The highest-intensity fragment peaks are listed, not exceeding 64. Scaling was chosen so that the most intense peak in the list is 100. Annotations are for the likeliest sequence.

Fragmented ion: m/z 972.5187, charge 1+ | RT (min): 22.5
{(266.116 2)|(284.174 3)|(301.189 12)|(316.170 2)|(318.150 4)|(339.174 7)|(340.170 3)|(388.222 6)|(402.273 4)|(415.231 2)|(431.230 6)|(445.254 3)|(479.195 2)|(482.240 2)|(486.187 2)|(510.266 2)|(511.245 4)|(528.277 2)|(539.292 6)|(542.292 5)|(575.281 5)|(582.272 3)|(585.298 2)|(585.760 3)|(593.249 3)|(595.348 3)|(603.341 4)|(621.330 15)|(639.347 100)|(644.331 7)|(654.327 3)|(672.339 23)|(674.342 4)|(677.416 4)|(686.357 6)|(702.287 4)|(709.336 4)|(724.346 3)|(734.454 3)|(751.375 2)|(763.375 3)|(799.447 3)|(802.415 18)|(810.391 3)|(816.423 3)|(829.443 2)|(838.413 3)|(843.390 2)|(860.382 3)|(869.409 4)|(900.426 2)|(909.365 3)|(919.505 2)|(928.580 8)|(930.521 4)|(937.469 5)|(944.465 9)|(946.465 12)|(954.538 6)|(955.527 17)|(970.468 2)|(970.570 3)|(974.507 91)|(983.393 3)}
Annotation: 301.189 y(3), 388.222 y(4), 431.230 b(4), 510.266 b(5)-H2O, 528.277 b(5), 542.292 y(6), 585.298 b(6), 621.330 y(7)-H2O, 639.347 y(7), 654.327 b(7)-H2O, 672.339 b(7), 751.375 b(8)-H2O, 802.415 y(8)
Best match: GIYPPGSPGK
How sure: 99%
Alternative assignments: nothing close
Modifications: none | Formula: C45H69N11O13 | Theoretical neutral mass: 971.5076 Da | Error: +3.9 ppm | Explained intensity: 40% | Bond coverage: 6 of 9 | Source protein: SNARE-associated protein Snapin (SNAPIN, O95295) | Protein positions: 127-136 | Order not fixed by the main ion series: G1-I2, P8-K10

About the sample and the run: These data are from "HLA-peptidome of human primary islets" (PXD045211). The sample was prepared from Homo sapiens. The sample: material: pancreatic islets; clinical group: non-diabetic donor; treatment: none (untreated); extract: HLA class I-bound peptides (W6/32 immunoprecipitation). Take into account that no protease digestion was applied to these peptides. The peptides were measured on timsTOF SCP.